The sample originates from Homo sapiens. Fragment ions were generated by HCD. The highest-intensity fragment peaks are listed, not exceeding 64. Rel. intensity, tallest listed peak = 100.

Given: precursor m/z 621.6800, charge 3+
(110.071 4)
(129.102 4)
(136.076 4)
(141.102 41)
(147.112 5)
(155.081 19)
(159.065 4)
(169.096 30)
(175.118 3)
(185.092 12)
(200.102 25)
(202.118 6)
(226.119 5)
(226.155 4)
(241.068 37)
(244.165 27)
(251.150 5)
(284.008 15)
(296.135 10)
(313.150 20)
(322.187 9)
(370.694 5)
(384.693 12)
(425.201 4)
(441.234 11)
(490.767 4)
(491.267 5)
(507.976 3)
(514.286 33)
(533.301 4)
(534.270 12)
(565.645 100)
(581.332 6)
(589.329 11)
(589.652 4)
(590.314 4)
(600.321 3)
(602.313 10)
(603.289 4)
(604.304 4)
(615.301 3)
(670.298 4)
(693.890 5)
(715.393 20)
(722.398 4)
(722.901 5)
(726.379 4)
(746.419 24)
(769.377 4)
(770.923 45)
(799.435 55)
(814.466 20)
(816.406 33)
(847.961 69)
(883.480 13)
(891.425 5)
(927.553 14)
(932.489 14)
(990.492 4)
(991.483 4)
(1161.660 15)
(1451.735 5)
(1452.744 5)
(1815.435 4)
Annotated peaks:
  147.112 y(1) +K
  244.165 y(2) +P
  602.313 y(5) +TEQ
  715.393 y(6) +I
  814.466 y(7) +V
  927.553 y(8) +L
  1161.660 y(10) +PH
  581.332 y(10)++
  693.890 y(12)++ +PQ
  722.398 y(13)++ +G
  770.923 y(14)++ +P
  799.435 y(15)++ +G
  847.961 y(16)++ +P
  565.645 y(16)+++
  883.480 y(17)++ +A
  169.096 b(2) +PA
  129.102 y(1)-H2O
  226.155 y(2)-H2O
  141.102 a(2)
  155.081 internal-PG
  226.119 internal-PQ
  251.150 internal-HL
  110.071 imm H
  722.901 y(13)++ isotope
Possible sequences:
1. PAPGPGPQPHLVITEQPK 90%
Modified residues: none; Molecular formula: C85H135N23O24; Theoretical neutral mass: 1862.0050 Da; Precursor mass error: +7.0 ppm; Explained intensity: 58%; Bonds covered: 13 of 17; Organism: Homo sapiens; Measured neutral mass: 1862.018 Da